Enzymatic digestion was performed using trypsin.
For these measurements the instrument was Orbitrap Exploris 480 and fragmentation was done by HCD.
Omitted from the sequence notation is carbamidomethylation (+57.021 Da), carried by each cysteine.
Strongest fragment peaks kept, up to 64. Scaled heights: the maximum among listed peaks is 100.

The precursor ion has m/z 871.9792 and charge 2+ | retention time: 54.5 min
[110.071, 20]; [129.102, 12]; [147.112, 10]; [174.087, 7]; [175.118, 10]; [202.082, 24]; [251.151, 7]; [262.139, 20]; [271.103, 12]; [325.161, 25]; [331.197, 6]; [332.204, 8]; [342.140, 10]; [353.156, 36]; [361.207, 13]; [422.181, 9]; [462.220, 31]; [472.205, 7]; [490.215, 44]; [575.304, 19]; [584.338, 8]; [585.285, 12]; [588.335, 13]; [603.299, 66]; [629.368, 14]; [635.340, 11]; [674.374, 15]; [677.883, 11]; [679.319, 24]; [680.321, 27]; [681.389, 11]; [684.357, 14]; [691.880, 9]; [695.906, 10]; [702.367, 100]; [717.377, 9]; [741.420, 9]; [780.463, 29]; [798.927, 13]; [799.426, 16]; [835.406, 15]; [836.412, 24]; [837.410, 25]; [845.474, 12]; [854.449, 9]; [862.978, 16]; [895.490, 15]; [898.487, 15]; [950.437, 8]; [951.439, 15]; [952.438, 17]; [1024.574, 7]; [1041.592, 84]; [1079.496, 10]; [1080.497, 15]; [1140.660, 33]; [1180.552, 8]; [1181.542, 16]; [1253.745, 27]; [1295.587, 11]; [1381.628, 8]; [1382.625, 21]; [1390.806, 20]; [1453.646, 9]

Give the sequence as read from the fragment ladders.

The precursor m/z of 871.9792 at charge 2+ translates to a neutral mass of 1741.944 Da.

y series, read from the C-terminus, starting from water plus a proton (19.018):
y1 147.112: +128.094 = K
y2 262.139: +115.027 = D
y3 361.207: +99.068 = V
y5 588.335: +227.128 = a gap that fits A + R, or L/I + N, or Q + V (order open)
y6 717.377: +129.042 = E
y7 845.474: +128.097 = K
y9 1041.592: +196.118 = a gap that fits P + V (order open)
y10 1140.660: +99.068 = V
y11 1253.745: +113.085 = L/I
y12 1390.806: +137.061 = H
What is left from the last y ion to MH+: 352.15 = a stretch that the mass alone does not identify

We read the b series from the N-terminus, starting from a proton (1.007):
b? 353.156: +352.149 = a stretch that the mass alone does not identify
b? 490.215: +137.059 = H
b? 603.299: +113.084 = L/I
b? 702.367: +99.068 = V
b? 799.426: +97.059 = P
b? 898.487: +99.061 = V

Sequence with mass gaps: [352.149]HLVPVKE[227.128]VDK. Each L may be isoleucine.

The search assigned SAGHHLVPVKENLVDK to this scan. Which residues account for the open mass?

SAGH accounts for the 352.149 gap (calc. 352.150).
NL accounts for the 227.128 gap (calc. 227.127).
The whole peptide comes to 1741.948 Da, against 1741.944 measured.

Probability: 0.99
Peak assignments: 110.071 = immonium H, 129.102 = y1-H2O, 147.112 = y1, 251.151 = internal-HL, 262.139 = y2, 325.161 = a4, 353.156 = b4, 361.207 = y3, 462.220 = a5, 472.205 = b5-H2O, 490.215 = b5, 575.304 = a6, 585.285 = b6-H2O, 588.335 = y5, 603.299 = b6, 635.340 = b12^2, 674.374 = a7, 681.389 = internal-PVKENL, 684.357 = b7-H2O, 691.880 = b13^2, 695.906 = y12^2, 702.367 = b7, 717.377 = y6, 741.420 = b14^2, 798.927 = b15^2, 799.426 = b8, 845.474 = y7, 862.978 = p-H2O^2, 898.487 = b9, 1024.574 = y9-NH3, 1041.592 = y9, 1140.660 = y10, 1253.745 = y11, 1390.806 = y12
Likely also present: NSSASNTQDGVGSLCSR, 2+, precursor 870.38. Ions: 175.118 = y1, 202.082 = b2, 422.181 = y3, 679.319 = y6, 835.406 = y8, 950.437 = y9